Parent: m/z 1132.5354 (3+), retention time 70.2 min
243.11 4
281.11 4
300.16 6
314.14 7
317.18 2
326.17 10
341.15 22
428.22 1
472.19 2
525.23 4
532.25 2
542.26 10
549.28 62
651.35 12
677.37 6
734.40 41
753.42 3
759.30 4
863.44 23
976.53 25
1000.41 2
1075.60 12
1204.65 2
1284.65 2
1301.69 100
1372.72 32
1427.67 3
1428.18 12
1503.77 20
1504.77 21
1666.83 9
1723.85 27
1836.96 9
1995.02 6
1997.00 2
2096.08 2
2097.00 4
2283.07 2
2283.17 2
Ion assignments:
- 243.11: internal-QN
- 300.16: b3
- 314.14: internal-AQN
- 326.17: internal-PEV
- 341.15: internal-PQD
- 428.22: b4
- 472.19: internal-PQDM
- 525.23: b5-NH3
- 532.25: y4-NH3
- 542.26: b5
- 549.28: y4
- 651.35: y11^2
- 677.37: y5
- 734.40: y6
- 863.44: y7
- 976.53: y8
- 1075.60: y9
- 1204.65: y10
- 1284.65: y11-NH3
- 1301.69: y11
- 1372.72: y12
- 1427.67: y26^2
- 1503.77: y13
- 1504.77: y13 isotope
- 1666.83: y14
- 1723.85: y15
- 1836.96: y16
- 1995.02: y18
- 2096.08: y19
Likeliest peptide: VEAQNPQDMTGETGTLGYMAPEVLEGKPYNR (confidence 0.99)
Modified residues: none
Explained intensity: 93%
Bonds covered: 18 of 30
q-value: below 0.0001
Neutral mass: 3394.584 Da
Order not shown by the fragments: V1-A3, P6-E12, G14-T15, P28-R31

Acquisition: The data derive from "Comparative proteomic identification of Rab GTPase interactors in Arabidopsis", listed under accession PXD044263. The sample comes from Arabidopsis thaliana. The protein sample was treated with trypsin for digestion. What were the spectra measured on? Q Exactive.